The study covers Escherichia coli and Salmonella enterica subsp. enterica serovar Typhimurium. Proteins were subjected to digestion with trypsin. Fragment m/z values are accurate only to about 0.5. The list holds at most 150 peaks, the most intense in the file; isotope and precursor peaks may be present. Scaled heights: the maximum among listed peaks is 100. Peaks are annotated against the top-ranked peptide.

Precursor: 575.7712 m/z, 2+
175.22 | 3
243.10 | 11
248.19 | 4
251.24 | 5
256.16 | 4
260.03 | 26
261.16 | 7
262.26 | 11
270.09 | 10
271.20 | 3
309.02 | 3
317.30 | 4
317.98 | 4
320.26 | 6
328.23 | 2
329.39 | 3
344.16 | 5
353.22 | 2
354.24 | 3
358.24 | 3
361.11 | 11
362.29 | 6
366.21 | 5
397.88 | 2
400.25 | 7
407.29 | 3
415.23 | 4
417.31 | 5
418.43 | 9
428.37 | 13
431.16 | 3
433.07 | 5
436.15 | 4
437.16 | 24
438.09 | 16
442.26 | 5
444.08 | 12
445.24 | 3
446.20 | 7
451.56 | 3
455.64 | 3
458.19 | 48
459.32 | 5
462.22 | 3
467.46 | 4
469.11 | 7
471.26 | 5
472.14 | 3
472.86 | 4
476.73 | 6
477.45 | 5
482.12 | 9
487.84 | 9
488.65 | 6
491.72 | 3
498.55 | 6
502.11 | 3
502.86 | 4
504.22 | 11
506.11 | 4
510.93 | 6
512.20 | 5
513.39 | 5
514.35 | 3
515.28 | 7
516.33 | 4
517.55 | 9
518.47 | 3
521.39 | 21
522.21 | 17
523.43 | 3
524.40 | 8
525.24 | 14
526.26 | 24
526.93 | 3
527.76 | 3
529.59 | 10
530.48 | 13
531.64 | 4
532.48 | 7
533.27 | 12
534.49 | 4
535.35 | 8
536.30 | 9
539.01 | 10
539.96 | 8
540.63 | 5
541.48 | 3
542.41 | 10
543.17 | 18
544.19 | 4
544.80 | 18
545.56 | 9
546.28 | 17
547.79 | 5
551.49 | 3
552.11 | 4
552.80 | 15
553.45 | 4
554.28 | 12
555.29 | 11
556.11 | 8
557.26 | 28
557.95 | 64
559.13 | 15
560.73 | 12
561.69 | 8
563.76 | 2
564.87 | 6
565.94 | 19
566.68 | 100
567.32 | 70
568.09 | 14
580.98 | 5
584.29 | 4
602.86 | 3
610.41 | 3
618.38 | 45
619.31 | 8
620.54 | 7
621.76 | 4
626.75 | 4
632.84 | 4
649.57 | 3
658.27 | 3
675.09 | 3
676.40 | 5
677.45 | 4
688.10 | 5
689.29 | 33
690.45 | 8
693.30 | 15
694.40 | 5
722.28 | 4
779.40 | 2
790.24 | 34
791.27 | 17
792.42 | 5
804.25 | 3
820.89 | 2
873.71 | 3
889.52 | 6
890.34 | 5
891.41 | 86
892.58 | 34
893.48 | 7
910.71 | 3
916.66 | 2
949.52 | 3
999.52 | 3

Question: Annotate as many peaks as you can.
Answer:
y4 458.19
y5 618.38
y6 689.29
y8 891.41
y9(2+) 526.26
b2 260.03
b4 462.22
b5 533.27
b6 693.30
b4-H2O 444.08
b3 or y3 361.11
y7 or b7 790.24
precursor-H2O(2+) 566.68
b4-H2O isotope 445.24
y4 isotope 459.32
y5 isotope 619.31
y6 isotope 690.45
b6 isotope 694.40
y8 isotope 892.58

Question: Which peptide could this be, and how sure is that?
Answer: VC(cam)TTAC(cam)PVSR, 0.99